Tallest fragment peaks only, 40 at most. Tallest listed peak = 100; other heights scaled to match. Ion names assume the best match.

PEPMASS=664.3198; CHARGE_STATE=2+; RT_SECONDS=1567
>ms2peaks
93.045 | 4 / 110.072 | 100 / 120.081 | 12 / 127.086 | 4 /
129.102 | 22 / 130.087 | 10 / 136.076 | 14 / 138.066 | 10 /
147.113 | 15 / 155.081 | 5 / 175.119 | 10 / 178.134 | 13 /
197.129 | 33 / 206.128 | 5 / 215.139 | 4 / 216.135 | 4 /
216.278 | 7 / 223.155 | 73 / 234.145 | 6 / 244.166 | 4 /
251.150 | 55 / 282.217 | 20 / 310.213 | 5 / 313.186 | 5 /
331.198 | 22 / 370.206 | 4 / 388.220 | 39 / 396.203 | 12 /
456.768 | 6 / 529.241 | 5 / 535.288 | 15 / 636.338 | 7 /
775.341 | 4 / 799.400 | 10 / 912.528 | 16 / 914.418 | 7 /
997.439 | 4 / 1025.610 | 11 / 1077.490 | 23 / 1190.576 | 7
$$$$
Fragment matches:
mz,ion
110.072,immonium H
120.081,immonium F
127.086,int. GP-CO
129.102,y1-H2O
130.087,y1-NH3
136.076,immonium Y
147.113,y1
155.081,int. GP
216.135,y2-H2O
223.155,a2
234.145,y2
251.150,b2
313.186,y3-H2O
331.198,y3
370.206,y4-H2O
388.220,y4
396.203,b3-H2O
529.241,b4
535.288,y5
636.338,y6
775.341,b6-H2O
799.400,y7
914.418,y8
997.439,b8
1077.490,y9
1190.576,y10
Plausible peptides:
#1 HLYDYTFGPSK (0.99)

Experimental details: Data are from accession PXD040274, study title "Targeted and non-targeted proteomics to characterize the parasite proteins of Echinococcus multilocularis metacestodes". The sample analysed here came from Echinococcus multilocularis. Conditions of this sample: material: metacestode vesicle tissue; method: nanoLC C18, Q Exactive, data-dependent label-free. The sample was digested using trypsin. For these spectra the fragmentation method was HCD.